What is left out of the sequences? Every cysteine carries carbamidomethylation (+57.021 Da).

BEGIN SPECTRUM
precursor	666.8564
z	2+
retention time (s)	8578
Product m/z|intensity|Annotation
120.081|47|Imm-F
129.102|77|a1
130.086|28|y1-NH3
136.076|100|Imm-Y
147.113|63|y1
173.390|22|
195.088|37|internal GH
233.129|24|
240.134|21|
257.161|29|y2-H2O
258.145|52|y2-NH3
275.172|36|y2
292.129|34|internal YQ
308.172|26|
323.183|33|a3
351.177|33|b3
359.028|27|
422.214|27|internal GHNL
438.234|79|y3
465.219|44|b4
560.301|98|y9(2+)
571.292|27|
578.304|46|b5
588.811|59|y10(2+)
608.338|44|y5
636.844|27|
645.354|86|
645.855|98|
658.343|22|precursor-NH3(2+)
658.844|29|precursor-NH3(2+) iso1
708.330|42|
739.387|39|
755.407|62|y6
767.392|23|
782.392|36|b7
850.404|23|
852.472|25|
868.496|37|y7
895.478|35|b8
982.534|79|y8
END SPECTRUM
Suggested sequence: (+43.01)-LGHNLFGIYQK (confidence 90%)
PTMs: carbamylation on the N-terminus | Chemical formula: C62H93N17O16 | Precursor mass error: -0.3 ppm | Observed mass: 1331.698 Da

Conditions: Experimental condition: organism: human gut microbiota; material: fecal microbes (stool). Proteins were proteolysed with trypsin. Fragmentation: HCD; instrument: Orbitrap Fusion.